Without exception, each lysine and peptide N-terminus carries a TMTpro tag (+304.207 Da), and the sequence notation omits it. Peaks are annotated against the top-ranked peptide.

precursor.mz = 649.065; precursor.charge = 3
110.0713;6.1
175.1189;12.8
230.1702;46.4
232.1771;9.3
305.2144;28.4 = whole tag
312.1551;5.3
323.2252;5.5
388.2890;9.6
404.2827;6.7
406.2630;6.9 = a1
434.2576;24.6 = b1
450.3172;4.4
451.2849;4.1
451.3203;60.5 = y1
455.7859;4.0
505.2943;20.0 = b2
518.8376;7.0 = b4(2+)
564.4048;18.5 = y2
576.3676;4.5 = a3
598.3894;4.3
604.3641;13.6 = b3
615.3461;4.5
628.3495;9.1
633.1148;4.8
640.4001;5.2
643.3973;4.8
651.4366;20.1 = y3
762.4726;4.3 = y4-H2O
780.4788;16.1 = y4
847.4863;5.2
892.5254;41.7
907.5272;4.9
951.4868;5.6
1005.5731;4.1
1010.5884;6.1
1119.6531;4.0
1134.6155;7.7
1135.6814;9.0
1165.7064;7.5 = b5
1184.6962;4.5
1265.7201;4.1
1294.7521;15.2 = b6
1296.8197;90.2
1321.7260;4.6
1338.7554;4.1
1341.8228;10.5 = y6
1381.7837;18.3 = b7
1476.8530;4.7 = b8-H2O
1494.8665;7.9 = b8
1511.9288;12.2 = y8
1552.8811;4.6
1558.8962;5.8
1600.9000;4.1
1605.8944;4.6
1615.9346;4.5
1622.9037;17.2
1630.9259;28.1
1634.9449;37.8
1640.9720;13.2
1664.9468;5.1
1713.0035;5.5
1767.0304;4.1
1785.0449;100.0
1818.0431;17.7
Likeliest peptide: EAVKEESIK (prob. 99%)
Formula: C68[13C]21H152N14[15N]6O26 | Calculated mass: 1944.1713 Da | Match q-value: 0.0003 | Neutral mass: 1944.173 Da | Order taken from the database: none

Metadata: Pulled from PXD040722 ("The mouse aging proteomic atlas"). The sample was obtained from Mus musculus. Cleaved with trypsin. The spectra were recorded on Orbitrap Fusion Lumos.